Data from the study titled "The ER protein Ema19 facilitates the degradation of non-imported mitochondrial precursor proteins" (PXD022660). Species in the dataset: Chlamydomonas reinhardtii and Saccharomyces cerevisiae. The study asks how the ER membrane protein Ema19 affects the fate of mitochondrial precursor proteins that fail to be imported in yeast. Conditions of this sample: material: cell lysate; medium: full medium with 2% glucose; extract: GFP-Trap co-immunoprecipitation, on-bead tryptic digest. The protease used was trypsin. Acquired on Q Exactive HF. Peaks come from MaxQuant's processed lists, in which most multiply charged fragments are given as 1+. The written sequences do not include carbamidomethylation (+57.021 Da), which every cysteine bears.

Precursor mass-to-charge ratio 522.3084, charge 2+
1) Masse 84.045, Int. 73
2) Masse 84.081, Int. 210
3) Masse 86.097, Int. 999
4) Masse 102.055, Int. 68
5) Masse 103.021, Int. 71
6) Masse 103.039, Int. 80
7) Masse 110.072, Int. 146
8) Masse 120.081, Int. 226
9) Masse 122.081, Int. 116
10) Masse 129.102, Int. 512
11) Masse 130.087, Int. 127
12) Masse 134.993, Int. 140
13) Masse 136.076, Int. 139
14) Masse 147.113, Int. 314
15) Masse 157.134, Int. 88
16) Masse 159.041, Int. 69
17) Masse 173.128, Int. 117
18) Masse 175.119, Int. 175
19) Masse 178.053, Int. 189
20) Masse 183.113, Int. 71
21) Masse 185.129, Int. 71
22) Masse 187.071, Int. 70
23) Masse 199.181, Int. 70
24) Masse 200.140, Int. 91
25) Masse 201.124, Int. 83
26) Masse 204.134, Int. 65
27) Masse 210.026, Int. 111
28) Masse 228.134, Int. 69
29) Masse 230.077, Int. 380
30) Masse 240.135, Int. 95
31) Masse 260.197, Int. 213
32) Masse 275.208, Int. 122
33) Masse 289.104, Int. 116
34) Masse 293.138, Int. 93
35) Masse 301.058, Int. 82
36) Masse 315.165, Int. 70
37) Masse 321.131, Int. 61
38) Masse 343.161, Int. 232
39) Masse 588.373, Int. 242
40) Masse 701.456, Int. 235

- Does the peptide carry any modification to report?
  Yes (carbamylation on the N-terminus).

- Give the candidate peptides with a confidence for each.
  [+43.0058]-DALIAIEKK
Match confidence: 85%

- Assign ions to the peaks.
  immonium L/I 86.10, y1-H2O 129.10, b2 230.08, y1 147.11, y5 588.37, y6 701.46, b3 343.16, immonium K-NH3 84.08, y1-NH3 130.09, y2 275.21, internal AL-CO 157.13, immonium E-H2O 84.05, internal AL 185.13, a3 315.17, b1 159.04, immonium E 102.06

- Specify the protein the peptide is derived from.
  Leucine--tRNA ligase, cytoplasmic (CDC60, P26637, Saccharomyces cerevisiae), residues 14 to 22.